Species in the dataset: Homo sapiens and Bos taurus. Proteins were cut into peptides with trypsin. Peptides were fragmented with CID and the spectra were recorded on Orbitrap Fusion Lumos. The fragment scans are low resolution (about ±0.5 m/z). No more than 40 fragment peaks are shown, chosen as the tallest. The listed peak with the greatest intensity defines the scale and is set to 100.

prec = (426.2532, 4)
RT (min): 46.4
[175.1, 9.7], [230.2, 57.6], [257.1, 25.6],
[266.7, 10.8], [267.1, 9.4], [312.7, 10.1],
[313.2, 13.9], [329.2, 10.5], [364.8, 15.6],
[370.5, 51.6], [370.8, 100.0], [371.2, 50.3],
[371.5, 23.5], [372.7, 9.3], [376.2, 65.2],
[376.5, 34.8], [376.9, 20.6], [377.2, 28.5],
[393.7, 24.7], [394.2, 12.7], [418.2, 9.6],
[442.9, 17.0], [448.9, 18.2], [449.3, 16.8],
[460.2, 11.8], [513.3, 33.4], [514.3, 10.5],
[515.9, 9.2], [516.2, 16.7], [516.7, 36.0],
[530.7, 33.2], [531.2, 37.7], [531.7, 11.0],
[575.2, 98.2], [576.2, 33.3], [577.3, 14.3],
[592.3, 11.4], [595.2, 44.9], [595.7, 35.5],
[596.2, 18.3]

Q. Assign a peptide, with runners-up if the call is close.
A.
1) [+229.1629]-VMDQK[+229.1629]EHK[+229.1629] (99%)

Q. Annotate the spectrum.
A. 329.2 [b_1]; 376.2 [y_1]; 460.2 [b_2]; 513.3 [y_2]; 514.3 [y_2 iso1]; 531.2 [b_5^2+]; 575.2 [b_3]; 576.2 [b_3 iso1]; 595.2 [b_6^2+]

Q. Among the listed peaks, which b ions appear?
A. b1, b2, b3, b5 and b6.